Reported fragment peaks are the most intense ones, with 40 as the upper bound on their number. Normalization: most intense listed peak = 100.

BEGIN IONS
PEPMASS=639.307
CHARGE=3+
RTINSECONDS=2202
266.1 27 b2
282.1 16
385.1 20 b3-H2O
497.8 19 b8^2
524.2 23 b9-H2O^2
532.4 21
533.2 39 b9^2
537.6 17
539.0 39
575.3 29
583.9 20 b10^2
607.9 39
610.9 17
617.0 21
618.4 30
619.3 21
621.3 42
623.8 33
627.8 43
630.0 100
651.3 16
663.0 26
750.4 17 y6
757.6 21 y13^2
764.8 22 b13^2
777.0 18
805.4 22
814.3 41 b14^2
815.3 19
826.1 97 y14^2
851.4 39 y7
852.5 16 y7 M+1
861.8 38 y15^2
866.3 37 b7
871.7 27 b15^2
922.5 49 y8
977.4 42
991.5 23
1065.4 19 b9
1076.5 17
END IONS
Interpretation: (cam)-HAHGDQYKATDFVVDR
Estimated probability: 0.55
Close rivals: H(cam)AHGDQYKATDFVVDR [0.30]; another sequence or form [0.15]
The fragments leave the site open.

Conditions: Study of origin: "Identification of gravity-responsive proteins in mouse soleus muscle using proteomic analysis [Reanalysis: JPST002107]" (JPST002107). The biological source of the sample is Mus musculus. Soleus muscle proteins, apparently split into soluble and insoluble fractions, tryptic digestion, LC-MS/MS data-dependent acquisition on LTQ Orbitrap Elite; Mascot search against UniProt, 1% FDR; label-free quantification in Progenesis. Sample details: strain: C57BL/6J; material: soleus muscle; treatment: hypergravity. The digesting enzyme was trypsin. Instrument | LTQ Orbitrap Elite. Fragment masses are of low resolution, good to about 0.5 m/z.